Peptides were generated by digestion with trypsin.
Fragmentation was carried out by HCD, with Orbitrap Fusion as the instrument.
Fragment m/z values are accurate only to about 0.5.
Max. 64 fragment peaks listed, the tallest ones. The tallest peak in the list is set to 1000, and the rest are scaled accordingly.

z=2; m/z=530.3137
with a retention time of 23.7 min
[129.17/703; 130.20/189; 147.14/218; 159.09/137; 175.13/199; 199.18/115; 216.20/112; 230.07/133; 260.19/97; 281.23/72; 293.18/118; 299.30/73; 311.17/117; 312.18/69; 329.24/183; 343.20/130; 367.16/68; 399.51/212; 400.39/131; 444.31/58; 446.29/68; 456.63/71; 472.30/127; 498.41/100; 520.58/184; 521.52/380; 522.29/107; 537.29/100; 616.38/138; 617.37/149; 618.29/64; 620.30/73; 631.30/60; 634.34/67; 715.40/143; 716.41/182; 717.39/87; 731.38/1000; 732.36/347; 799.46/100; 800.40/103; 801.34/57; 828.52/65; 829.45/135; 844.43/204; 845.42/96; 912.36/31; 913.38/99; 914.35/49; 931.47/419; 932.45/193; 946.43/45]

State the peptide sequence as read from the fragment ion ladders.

With a charge of 2+, the precursor at m/z 530.3137 amounts to 1058.613 Da as a neutral molecule.

y ions in order from the C-terminus, measured from water plus a proton (19.018):
y1 147.14: +128.12 = K/Q
y2 260.19: +113.05 = L/I
y3 446.29: +186.10 = W
y5 634.34: +188.05 = a gap that fits G + M, or S + T (order open)
y6 731.38: +97.04 = P
y7 844.43: +113.05 = L/I
y8 931.47: +87.04 = S
The whole peptide (MH+) lies 128.15 above the last y ion, matching K/Q

In the b series, reading runs from the N-terminus and begins at a proton (1.007):
b2 216.20: +215.19 = a gap that fits K/Q + S, or N + T (order open)
b3 329.24: +113.04 = L/I
b? 800.40: +471.16 = a gap (residues unknown)
Spacing between the final b ion and MH+ minus water: 241.21 = a gap that fits K/Q + L/I (order open)

Partial sequence: (K/Q)SLP(188.05 Da)WL(K/Q). L stands for leucine or isoleucine, which have the same mass.

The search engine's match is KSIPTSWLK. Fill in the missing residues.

188.05 Da is TS, whose residues add up to 188.080.
Peptide mass: 1058.612 Da (calculated).

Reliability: very high
Fragment assignments: 129.17 [y1-H2O], 147.14 [y1], 159.09 [imm(W)], 199.18 [b2-NH3], 216.20 [b2], 260.19 [y2], 311.17 [b3-H2O], 329.24 [b3], 446.29 [y3], 521.52 [precursor-H2O 2+], 634.34 [y5], 731.38 [y6], 732.36 [y6 isotope], 800.40 [b7], 801.34 [b7 isotope], 844.43 [y7], 845.42 [y7 isotope], 931.47 [y8], 932.45 [y8 isotope]